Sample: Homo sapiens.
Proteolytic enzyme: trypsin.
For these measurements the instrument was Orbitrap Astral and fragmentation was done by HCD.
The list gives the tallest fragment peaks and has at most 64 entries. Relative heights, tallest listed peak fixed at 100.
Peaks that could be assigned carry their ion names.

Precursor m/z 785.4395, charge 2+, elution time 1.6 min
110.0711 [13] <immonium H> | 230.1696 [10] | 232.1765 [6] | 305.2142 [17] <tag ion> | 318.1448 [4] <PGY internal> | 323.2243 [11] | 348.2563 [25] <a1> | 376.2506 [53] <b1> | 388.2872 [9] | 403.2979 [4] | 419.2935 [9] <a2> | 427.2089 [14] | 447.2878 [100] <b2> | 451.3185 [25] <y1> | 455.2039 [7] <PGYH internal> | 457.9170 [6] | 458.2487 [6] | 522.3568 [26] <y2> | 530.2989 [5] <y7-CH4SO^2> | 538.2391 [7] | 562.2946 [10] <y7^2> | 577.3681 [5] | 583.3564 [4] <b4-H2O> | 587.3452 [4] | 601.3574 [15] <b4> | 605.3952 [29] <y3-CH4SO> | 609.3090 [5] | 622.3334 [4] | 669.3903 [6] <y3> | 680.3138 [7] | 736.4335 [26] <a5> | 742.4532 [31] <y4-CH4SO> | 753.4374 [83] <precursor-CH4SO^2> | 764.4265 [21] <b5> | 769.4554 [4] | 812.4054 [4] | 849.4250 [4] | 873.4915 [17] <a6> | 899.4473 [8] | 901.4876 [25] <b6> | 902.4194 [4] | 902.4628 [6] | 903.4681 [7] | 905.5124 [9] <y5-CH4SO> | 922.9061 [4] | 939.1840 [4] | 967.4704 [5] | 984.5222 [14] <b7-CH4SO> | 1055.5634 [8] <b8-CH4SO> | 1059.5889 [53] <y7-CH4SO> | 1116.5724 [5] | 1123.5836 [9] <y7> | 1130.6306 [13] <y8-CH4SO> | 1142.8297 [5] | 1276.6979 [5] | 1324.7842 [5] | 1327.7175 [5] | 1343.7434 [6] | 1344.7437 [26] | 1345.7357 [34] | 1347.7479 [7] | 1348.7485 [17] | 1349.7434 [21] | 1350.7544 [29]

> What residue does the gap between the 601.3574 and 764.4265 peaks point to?
Observed 163.0691, residue mass 163.0633, matched to tyrosine (Y).

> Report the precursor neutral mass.
That works out to 1568.864 Da: (m/z − 1.00728) × 2.

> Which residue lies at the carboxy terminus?
Lysine, K.

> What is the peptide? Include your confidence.
[TMTpro]-AAPGYHM[Oxidation]AK[TMTpro], probability 0.99

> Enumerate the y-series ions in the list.
y1, y2, y3 and y7.

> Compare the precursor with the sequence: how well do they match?
+0.9 ppm, based on a calculated m/z of 785.4388.